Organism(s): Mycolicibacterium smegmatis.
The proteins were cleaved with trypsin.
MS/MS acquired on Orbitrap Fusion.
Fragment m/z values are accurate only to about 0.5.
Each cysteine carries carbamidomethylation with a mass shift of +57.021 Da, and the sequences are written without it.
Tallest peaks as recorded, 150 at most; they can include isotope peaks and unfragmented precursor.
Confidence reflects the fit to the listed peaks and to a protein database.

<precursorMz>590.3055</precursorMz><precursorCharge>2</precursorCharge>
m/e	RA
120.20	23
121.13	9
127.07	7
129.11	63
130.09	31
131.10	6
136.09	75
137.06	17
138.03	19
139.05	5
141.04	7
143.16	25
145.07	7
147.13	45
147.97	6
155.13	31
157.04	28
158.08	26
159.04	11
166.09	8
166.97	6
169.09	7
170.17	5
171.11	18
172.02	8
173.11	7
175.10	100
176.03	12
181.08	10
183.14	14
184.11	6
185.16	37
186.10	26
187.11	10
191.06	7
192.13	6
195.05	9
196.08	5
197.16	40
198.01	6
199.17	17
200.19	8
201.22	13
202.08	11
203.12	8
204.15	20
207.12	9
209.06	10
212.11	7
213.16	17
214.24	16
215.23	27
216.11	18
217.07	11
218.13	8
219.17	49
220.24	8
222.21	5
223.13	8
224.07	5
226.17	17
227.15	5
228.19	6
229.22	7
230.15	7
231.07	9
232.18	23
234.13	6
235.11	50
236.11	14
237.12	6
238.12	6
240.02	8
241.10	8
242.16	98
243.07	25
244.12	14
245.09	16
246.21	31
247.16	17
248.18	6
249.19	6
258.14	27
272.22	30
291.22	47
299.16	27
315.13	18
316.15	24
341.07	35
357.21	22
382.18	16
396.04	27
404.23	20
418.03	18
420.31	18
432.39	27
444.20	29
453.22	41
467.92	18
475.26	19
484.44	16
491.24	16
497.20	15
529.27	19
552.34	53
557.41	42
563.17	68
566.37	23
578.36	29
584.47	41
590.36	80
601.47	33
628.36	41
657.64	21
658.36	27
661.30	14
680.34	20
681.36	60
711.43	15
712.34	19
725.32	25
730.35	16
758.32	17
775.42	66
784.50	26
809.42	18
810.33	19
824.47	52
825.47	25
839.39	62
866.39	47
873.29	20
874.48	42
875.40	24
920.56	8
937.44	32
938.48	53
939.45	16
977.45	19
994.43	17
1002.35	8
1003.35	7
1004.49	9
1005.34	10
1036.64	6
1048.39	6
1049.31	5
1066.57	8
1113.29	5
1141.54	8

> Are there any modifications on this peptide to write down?
Yes, this peptide carries oxidation on M6.

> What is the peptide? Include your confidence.
GAIVNM[Oxidation]SSISGK (confidence 99%)

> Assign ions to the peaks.
147.13: y1, 204.15: y2, 291.22: y3, 404.23: y4, 491.24: y5, 578.36: y6, 725.32: y7, 839.39: y8, 420.31: y8++, 938.48: y9, 129.11: b2, 242.16: b3, 758.32: b8-H2O, 939.45: y9 M+1

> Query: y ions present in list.
y1, y2, y3, y4, y5, y6, y7, y8 and y9.